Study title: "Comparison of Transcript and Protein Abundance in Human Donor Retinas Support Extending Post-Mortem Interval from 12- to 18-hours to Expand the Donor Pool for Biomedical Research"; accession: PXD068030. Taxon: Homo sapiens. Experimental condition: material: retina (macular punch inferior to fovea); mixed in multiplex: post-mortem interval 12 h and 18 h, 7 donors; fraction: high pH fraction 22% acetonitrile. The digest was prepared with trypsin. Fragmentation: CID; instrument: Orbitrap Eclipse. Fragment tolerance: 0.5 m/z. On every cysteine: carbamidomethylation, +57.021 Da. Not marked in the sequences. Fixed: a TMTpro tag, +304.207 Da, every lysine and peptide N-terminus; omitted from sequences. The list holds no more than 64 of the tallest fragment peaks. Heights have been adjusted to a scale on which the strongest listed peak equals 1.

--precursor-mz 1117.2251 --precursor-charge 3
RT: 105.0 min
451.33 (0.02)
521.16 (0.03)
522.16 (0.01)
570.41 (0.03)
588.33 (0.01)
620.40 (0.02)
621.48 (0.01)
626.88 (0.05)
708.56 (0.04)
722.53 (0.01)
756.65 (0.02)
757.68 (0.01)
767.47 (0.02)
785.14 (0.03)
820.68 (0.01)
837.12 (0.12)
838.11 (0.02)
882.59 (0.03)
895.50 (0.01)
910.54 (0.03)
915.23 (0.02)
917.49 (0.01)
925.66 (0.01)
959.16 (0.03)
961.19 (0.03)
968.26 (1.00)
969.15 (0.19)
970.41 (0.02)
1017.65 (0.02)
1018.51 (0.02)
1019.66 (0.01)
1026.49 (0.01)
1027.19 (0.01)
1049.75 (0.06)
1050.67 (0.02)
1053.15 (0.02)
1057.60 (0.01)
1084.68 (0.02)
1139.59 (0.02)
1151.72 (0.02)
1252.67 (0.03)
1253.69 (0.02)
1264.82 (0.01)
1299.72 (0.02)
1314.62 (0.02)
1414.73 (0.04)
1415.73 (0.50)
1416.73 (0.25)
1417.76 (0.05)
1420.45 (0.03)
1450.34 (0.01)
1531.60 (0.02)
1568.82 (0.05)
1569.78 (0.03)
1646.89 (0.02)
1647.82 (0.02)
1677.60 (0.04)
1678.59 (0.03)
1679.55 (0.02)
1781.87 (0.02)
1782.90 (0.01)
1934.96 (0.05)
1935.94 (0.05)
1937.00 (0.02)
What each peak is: 917.49 y8; 1018.51 y9; 1299.72 y12; 1414.73 y13; 1568.82 y15; 785.14 y15^2; 1934.96 y19; 968.26 y19^2; 1049.75 y20^2; 620.40 b3; 767.47 b4; 895.50 b5; 1139.59 b7; 1252.67 b8; 626.88 b8^2; 1415.73 b9; 1781.87 b13; 910.54 y18-H2O^2; 959.16 y19-H2O^2; 1019.66 y9+i; 1253.69 b8+i; 1416.73 b9+i; 1569.78 y15+i; 1782.90 b13+i
ID: SDLFQEDLYPPTAGPDPALTAEEWLGGR (confidence 99%)
Calculated monoisotopic mass: 3348.6475 Da
Matched intensity: 67%
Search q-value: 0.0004
Organism: Homo sapiens
Stretches of unproven order: S1-L3, E6-D7, P10-A13, G14-P15, P17-L19, A21-R28